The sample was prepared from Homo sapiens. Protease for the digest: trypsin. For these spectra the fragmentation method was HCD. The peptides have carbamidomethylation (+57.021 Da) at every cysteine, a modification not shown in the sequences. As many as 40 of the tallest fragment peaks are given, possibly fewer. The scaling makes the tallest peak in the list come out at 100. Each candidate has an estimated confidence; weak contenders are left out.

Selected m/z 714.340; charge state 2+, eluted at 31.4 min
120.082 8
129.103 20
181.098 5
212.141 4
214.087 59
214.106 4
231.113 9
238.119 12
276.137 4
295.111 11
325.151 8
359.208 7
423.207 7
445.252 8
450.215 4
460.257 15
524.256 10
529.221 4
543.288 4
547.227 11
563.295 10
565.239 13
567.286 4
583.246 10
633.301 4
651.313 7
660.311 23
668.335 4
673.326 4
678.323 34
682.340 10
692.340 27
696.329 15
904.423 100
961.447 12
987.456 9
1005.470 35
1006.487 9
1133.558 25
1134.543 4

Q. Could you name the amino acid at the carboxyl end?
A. Residue: arginine (R).

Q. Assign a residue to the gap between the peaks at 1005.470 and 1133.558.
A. The interval measures 128.088 and matches lysine (K), residue mass 128.095.

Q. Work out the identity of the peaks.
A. y4 = 450.215, y5 = 563.295, y6 = 692.340, y8 = 904.423, y9 = 1005.470, y10 = 1133.558, y10++ = 567.286, b2 = 295.111, b3 = 423.207, b4 = 524.256, y9-H2O = 987.456, b2-CH4SO = 231.113, b3-CH4SO = 359.208, b4-CH4SO = 460.257, b8-NH3 = 961.447, parent-CH4SO++ = 682.340, int M[+15.9949]K = 276.137, Imm-F = 120.082

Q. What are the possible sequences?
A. FM[+15.9949]KTPDEIMSGR [very high]

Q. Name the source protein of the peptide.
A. Transcription factor ETV6 (ETV6, P41212), residues 419 to 430.

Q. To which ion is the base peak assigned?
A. For m/z 904.423, the assignment is y8: the last 8 residues (PDEIMSGR), charge 1+.

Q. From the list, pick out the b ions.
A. b2, b3 and b4.

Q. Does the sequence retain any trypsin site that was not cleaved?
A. missed=1; after K3.